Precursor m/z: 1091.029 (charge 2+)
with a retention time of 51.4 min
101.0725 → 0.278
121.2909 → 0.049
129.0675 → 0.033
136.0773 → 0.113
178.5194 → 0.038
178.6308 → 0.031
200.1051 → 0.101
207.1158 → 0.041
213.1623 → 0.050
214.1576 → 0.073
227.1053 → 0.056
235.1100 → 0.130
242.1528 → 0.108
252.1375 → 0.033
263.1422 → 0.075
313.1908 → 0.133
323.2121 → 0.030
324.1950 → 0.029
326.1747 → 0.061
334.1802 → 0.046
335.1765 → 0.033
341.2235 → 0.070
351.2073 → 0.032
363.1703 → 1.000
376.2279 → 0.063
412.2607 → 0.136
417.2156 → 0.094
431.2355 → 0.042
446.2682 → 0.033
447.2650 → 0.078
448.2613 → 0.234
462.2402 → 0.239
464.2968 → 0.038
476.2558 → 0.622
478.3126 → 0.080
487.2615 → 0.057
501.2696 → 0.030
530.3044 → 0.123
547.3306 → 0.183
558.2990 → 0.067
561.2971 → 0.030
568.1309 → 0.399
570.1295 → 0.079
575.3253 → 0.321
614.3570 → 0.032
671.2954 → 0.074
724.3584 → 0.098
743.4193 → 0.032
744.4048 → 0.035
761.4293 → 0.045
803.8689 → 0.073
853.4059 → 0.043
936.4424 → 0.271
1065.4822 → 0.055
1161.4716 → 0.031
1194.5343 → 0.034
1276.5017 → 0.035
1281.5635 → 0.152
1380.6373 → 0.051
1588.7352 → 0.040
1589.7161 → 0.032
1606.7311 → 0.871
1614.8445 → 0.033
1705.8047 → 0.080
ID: YAQIVPEVSEEPDYDDALK
Confidence: very strong
Alternatives: nothing close
Modifications: none | Explained intensity: 75% | Bond coverage: 12 of 18 | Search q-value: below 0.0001 | Observed mass: 2180.043 Da
Annotated peaks: imm(Q) 101.0725, imm(Y) 136.0773, int(AQ) 200.1051, a(2) 207.1158, int(IV) 213.1623, int(QI-CO) 214.1576, int(PE) 227.1053, b(2) 235.1100, int(QI) 242.1528, int(AQI) 313.1908, int(VPE) 326.1747, a(3) 335.1765, int(QIV) 341.2235, b(3) 363.1703, int(AQIV) 412.2607, y(4) 446.2682, a(4) 448.2613, b(4) 476.2558, a(5) 547.3306, b(5)-NH3 558.2990, y(5) 561.2971, b(5) 575.3253, int(PEVSEE) 671.2954, y(6) 724.3584, y(14) 2+ 803.8689, y(15) 2+ 853.4059, y(8) 936.4424, y(9) 1065.4822, y(10) 1194.5343, y(11) 1281.5635, y(12) 1380.6373, y(14)-H2O 1588.7352, y(14)-NH3 1589.7161, y(14) 1606.7311, y(15) 1705.8047

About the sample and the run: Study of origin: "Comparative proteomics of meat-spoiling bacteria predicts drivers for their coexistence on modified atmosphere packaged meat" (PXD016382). Sample conditions: material: bacterial cells; medium: meat simulation medium; time: exponential growth phase. The enzyme used for digestion was trypsin. The instrument was Q Exactive HF-X, and the fragmentation method was HCD.